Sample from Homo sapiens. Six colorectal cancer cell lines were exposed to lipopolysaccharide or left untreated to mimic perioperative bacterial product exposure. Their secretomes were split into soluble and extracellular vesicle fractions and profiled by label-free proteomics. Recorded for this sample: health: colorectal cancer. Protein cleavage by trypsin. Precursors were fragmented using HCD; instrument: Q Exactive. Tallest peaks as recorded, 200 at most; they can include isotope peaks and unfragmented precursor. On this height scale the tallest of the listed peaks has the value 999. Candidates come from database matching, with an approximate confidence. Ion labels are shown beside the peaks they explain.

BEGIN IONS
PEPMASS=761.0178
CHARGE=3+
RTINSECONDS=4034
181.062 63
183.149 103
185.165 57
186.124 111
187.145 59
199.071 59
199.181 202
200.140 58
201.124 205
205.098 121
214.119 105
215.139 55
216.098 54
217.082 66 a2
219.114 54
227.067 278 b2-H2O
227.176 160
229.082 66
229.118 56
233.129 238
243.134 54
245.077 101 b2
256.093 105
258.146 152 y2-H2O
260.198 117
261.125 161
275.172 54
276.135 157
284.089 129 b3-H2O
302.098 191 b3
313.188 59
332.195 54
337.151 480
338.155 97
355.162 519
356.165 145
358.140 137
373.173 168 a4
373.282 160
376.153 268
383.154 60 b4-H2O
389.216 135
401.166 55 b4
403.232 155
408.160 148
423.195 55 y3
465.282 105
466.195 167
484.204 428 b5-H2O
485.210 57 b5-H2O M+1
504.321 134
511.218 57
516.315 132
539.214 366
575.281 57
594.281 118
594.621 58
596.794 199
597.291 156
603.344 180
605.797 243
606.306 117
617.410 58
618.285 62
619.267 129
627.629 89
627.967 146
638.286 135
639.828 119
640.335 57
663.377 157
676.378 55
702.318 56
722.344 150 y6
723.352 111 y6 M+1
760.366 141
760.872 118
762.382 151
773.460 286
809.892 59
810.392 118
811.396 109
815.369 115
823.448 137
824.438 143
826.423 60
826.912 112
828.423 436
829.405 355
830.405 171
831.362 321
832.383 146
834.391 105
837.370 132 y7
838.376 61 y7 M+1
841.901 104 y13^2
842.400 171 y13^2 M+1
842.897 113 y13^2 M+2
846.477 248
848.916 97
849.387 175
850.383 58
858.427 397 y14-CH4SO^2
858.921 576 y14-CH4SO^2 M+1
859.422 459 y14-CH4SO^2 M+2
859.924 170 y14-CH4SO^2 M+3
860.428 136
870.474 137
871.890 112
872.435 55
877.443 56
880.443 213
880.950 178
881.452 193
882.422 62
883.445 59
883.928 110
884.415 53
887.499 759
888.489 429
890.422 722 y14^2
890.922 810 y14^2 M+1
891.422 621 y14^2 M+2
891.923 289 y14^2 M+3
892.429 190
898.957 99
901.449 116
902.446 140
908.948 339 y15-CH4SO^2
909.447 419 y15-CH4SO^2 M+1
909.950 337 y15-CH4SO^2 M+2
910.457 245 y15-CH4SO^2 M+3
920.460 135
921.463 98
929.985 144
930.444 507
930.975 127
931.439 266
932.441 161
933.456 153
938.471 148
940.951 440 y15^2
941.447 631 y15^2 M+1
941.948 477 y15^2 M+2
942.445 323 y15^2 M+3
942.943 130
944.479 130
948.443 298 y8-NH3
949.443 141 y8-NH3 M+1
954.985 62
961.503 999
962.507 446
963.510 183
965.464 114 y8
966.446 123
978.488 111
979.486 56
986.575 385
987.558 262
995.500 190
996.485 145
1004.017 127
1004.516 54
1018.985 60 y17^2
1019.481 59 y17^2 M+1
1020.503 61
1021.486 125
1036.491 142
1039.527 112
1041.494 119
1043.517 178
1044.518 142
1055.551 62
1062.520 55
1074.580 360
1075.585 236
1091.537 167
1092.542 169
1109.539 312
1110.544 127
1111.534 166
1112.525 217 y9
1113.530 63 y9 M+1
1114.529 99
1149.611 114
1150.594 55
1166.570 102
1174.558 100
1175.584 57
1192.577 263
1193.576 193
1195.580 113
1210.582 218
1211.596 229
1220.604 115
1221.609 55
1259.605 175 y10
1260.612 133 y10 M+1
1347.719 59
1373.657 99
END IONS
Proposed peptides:
  EDGVTPYM[Oxidation]IFFKDGLEM[Oxidation]EK | high, 90%
PTMs: oxidation on M8 and oxidation on M17 | Elemental formula: C102H153N21O34S2 | Calculated mass: 2280.0330 Da | Explained intensity: 31% | Bond coverage: 11 of 18 | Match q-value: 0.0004 | Protein: Translationally-controlled tumor protein (TPT1, P13693) | Residues: 153-171 | Order not fixed by the main ion series: E1-D2, Y7-I9, G14-E16, M17-K19